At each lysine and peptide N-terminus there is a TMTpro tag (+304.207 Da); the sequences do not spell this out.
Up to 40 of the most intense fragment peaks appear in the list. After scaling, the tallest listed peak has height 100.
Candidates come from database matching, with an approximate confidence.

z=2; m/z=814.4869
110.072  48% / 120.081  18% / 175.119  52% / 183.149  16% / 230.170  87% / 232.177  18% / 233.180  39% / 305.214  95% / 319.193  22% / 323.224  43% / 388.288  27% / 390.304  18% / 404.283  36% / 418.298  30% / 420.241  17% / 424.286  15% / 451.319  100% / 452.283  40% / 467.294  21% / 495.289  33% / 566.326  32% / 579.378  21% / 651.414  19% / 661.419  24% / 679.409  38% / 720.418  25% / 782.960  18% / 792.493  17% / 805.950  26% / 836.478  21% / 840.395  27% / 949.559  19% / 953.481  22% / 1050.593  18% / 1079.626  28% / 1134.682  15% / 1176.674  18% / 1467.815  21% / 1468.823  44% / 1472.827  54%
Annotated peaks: 451.319 is y1 | 579.378 is y2 | 836.478 is y4 | 949.559 is y5 | 495.289 is b1 | 566.326 is b2 | 679.409 is b3 | 792.493 is b4 | 467.294 is a1 | 651.414 is a3 | 305.214 is tag ion
Suggested sequence: W[+3.9949]ALLQEQK
Reliability: fairly high
Modified residues: oxidation to kynurenine on W1
Formula: C62[13C]14H124N14[15N]4O20
Theoretical neutral mass: 1626.9590 Da
Explained intensity: 32%
Backbone bonds with an ion: 6 of 7
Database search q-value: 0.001
Protein match: Keratin, type II cytoskeletal 7 (Krt7, Q9DCV7)
Residues: 117-124
Organism: Mus musculus
Observed mass: 1626.959 Da
Order not fixed by the main ion series: Q5-E6

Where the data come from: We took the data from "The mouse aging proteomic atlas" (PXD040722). Source species: Mus musculus. Recorded for this sample: strain: C57BL/6J; genotype: wild type; mixed in run: ages 6, 15, 24 and 30 months. Protein cleavage by trypsin. The instrument in this experiment was Orbitrap Fusion Lumos.